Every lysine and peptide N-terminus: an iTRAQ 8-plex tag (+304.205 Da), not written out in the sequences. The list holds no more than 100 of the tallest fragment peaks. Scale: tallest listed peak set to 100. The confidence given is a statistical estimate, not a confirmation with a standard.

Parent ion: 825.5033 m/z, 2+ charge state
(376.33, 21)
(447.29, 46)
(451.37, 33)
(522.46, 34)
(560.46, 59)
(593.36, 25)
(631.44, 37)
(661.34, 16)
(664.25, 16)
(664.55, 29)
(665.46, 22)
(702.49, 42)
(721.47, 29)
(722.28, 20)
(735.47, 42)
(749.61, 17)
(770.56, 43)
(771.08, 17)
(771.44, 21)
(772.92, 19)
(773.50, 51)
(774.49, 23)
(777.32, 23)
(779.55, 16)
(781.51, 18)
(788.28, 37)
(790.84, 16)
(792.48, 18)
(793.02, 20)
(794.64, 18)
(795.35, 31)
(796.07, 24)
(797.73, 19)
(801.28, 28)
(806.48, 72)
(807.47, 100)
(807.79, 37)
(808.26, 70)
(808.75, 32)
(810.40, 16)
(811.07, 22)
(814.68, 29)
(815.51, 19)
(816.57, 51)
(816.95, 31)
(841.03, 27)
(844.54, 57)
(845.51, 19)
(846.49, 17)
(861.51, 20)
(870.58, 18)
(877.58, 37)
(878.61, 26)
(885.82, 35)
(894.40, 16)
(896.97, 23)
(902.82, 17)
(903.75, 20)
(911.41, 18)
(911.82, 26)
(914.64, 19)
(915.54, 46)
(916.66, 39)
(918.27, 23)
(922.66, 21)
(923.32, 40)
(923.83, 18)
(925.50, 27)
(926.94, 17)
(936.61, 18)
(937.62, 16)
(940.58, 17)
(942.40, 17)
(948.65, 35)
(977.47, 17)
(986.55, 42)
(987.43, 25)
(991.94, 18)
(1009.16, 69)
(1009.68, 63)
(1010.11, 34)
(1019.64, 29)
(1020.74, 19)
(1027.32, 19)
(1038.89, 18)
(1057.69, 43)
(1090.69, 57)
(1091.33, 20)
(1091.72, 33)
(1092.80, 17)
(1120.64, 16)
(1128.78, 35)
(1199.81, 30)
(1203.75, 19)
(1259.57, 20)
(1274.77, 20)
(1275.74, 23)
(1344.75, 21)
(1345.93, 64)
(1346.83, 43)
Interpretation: AAIAAAAAAAAAK
Estimated confidence: secure, 99%
Formula: C59[13C]14H128N20[15N]2O20; Calculated monoisotopic mass: 1649.0086 Da; Error: -10.0 ppm; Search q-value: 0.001; Protein match: Large ribosomal subunit protein eL14 (Rpl14, Q9CR57); Protein's organism: Mus musculus
Ion assignments:
451.37 y1
522.46 y2
593.36 y3
664.55 y4
735.47 y5
806.48 y6
877.58 y7
948.65 y8
1019.64 y9
1090.69 y10
1203.75 y11
1274.77 y12
376.33 b1
447.29 b2
560.46 b3
631.44 b4
702.49 b5
773.50 b6
844.54 b7
915.54 b8
986.55 b9
1057.69 b10
1128.78 b11
1199.81 b12
816.57 precursor-H2O^2
774.49 b6 M+1
845.51 b7 M+1
878.61 y7 M+1
987.43 b9 M+1
1020.74 y9 M+1

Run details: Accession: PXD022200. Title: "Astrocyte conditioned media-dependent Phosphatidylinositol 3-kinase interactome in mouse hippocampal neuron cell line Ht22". Derived from Mus musculus. Sample details: strain: Ht22; material: cells; extract: PI3K p85 immunoprecipitate; mixed channels: astrocyte conditioned media x3, cell-free media x3, blocking-peptide negative control. Digestion protease: trypsin. Acquisition: CID on Orbitrap Fusion. Expect fragment mass errors of up to 0.5 m/z.